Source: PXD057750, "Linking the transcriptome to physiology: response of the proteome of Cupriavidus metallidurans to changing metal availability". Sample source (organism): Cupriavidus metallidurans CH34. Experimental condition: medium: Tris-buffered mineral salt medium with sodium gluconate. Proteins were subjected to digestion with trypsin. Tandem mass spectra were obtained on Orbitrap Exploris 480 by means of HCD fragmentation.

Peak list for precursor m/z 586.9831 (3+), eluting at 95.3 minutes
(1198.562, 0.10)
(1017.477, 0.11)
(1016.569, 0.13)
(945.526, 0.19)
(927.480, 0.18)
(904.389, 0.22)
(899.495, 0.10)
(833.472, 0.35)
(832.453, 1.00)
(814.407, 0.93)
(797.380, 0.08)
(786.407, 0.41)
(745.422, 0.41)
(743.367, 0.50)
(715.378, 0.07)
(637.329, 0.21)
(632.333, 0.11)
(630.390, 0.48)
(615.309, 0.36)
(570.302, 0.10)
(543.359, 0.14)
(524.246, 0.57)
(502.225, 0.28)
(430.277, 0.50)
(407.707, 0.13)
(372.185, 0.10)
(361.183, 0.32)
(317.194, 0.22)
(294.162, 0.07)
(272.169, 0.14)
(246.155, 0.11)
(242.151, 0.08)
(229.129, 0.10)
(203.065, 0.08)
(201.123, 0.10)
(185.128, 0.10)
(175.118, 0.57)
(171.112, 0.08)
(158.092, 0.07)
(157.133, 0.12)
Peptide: SREELQALSDSILAAR - 99%
Chemical formula: C73H127N23O27
Calculated monoisotopic mass: 1757.9272 Da
Precursor mass error: +0.2 ppm
Matched intensity: 76%
Bond coverage: 12 of 15
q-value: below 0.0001
Protein: Sensor kinase (Sensor kinase, two-component system) (Rmet_4515, Q1LEP6)
Residues: 150-165
Observed mass: 1757.927 Da
Peak annotations: 157.13 -> internal AL-CO, 158.09 -> y1-NH3, 175.12 -> y1, 185.13 -> internal AL, 201.12 -> internal LS, 203.07 -> internal SD, 229.13 -> y2-NH3, 242.15 -> internal LQ, 246.16 -> y2, 317.19 -> y3, 372.19 -> b6++, 407.71 -> b7++, 430.28 -> y4, 502.23 -> b4, 543.36 -> y5, 615.31 -> b5, 630.39 -> y6, 743.37 -> b6, 745.42 -> y7, 786.41 -> a7, 797.38 -> b7-NH3, 814.41 -> b7, 832.45 -> y8, 899.50 -> a8, 927.48 -> b8, 945.53 -> y9, 1016.57 -> y10, 1198.56 -> b11-H2O